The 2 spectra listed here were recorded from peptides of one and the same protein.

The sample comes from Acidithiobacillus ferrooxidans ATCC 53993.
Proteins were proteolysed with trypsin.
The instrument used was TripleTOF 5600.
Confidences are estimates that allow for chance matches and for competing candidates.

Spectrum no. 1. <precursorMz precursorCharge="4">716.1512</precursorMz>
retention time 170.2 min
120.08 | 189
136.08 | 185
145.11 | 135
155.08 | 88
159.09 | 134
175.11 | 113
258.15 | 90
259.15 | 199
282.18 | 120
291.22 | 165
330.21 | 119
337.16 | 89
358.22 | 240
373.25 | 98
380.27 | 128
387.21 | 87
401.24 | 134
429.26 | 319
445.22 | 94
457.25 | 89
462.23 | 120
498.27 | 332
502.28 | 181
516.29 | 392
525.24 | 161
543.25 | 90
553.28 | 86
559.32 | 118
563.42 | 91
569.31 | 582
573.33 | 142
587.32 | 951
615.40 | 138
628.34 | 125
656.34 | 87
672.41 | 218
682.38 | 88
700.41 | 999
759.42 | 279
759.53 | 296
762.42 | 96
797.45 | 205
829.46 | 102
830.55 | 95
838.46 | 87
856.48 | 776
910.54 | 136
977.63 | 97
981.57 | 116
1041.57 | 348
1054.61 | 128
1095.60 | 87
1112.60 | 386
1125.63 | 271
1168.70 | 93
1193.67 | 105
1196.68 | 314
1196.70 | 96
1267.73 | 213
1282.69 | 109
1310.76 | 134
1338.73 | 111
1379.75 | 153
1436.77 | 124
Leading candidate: [+144.1021]-NVASALPIAIPSFGPGIAGQPSVAEVVR
How sure: 99%
Assigned peaks: y3 = 373.25 | y5 = 573.33 | y6 = 672.41 | y7 = 759.42 | y8 = 856.48 | y10 = 1041.57 | y11 = 1112.60 | y13 = 1282.69 | y14 = 1379.75 | y15 = 1436.77 | b1 = 259.15 | b2 = 358.22 | b3 = 429.26 | b4 = 516.29 | b5 = 587.32 | b6 = 700.41 | b7 = 797.45 | b8 = 910.54 | b9 = 981.57 | y8-H2O = 838.46 | b4-H2O = 498.27 | b5-H2O = 569.31 | PSFGPG internal = 543.25 | imm F = 120.08 | tag ion = 145.11

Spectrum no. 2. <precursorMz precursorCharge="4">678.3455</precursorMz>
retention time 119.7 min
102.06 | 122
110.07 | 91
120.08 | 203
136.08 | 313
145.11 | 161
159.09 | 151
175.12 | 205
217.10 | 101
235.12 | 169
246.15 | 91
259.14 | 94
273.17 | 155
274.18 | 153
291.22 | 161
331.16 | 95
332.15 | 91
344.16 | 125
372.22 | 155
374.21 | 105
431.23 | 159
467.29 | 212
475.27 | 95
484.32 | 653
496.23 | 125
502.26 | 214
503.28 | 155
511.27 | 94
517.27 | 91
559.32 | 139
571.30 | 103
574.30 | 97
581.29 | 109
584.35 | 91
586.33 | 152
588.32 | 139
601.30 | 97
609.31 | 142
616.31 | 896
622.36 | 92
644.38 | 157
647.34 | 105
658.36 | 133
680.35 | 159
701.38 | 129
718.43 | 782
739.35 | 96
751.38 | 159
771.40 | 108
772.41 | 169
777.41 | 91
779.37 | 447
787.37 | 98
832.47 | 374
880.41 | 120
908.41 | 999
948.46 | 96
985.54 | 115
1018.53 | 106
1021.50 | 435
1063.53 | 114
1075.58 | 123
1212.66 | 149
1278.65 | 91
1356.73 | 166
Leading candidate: [+144.1021]-QTGANYELLVAESDGWNPHPIVR
How sure: 99%
Assigned peaks: y1 = 175.12 | y4 = 484.32 | y6 = 718.43 | y7 = 832.47 | y9 = 1075.58 | y13^2+ = 739.35 | b1 = 273.17 | b2 = 374.21 | b3 = 431.23 | b4 = 502.26 | b5 = 616.31 | b6 = 779.37 | b7 = 908.41 | b8 = 1021.50 | y4-NH3 = 467.29 | a5 = 588.32 | a6 = 751.38 | PH internal = 235.12 | imm H = 110.07 | imm Y = 136.08 | imm W = 159.09 | tag ion = 145.11

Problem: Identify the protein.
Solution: Tol-Pal system protein TolB (tolB, B7J3G8).

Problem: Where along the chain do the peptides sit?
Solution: NVASALPIAIPSFGPGIAGQPSVAEVVR (32-59), QTGANYELLVAESDGWNPHPIVR (169-191).

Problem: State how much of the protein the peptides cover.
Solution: A total of 51 of 422 residues (12%).